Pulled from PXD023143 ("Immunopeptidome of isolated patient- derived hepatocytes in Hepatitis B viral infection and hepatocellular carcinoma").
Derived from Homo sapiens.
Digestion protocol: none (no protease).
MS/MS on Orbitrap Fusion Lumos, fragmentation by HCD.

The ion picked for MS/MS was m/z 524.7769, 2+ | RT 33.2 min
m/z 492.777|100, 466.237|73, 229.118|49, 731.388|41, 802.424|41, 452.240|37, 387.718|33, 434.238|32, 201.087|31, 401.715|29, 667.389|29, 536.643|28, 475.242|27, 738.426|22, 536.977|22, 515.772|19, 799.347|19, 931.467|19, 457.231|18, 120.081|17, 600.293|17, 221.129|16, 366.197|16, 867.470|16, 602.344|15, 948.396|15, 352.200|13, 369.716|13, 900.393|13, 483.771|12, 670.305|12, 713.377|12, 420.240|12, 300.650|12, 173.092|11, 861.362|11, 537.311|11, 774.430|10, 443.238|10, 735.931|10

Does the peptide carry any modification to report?
Yes, the peptide carries oxidation on M2.

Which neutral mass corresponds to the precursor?
(m/z − 1.00728) × 2 = 1047.539 Da.

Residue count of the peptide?
Its length is 9 residues.

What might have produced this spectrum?
RM(ox)KGLEAEV
Confidence in the match: high, 99%

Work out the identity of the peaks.
229.12,y(2)-18
366.20,b(6)^2+
401.72,b(7)^2+
457.23,b(8)-18^2+
466.24,b(8)^2+
492.78,p-64^2+
515.77,p-18^2+
602.34,b(5)
667.39,b(6)-64
713.38,b(6)-18
731.39,b(6)
738.43,b(7)-64
774.43,a(7)
802.42,b(7)
867.47,b(8)-64
931.47,b(8)

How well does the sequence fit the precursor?
Against the calculated m/z of 524.7764, the error is +0.9 ppm.

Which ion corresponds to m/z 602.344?
m/z: 602.344 | Ion: b(5) | Description: the first 5 residues (RMKGL), charge 1+